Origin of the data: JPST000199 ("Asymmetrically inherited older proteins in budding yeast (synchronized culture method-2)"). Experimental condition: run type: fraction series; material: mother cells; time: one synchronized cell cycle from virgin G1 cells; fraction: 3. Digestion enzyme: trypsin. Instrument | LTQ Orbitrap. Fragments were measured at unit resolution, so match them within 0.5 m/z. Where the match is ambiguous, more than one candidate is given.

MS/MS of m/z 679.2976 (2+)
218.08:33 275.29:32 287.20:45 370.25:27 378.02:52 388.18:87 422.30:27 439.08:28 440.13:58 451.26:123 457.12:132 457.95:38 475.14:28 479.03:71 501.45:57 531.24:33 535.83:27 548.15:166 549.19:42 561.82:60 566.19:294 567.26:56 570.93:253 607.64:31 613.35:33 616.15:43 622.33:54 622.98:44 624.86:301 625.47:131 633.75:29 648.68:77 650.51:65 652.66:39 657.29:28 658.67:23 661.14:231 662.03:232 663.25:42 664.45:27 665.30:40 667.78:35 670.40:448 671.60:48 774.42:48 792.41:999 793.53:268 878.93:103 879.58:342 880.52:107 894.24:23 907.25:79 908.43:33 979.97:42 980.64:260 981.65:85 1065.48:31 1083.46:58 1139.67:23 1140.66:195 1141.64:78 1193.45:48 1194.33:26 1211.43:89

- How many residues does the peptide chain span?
  Length: 12 residues.

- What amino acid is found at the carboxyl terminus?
  Lysine, K.

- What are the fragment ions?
  451.26 is y4, 792.41 is y7 +PED, 879.58 is y8 +S, 980.64 is y9 +T, 1140.66 is y10 +C(+57.02), 570.93 is y10(2+), 218.08 is b2 +GC(+57.02), 378.02 is b3 +C(+57.02), 479.03 is b4 +T, 907.25 is b8, 548.15 is b5-18, 566.19 is b5 or y5, 670.40 is p-18(2+), 549.19 is b5-18+i, 793.53 is y7+i, 880.52 is y8+i, 908.43 is b8+i, 981.65 is y9+i, 1141.64 is y10+i

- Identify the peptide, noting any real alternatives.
  GC(+57.02)C(+57.02)TSPEDGLQK(+6.02), firm

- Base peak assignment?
  m/z 792.41 corresponds to y7, i.e. the last 7 residues (PEDGLQK), charge 1+.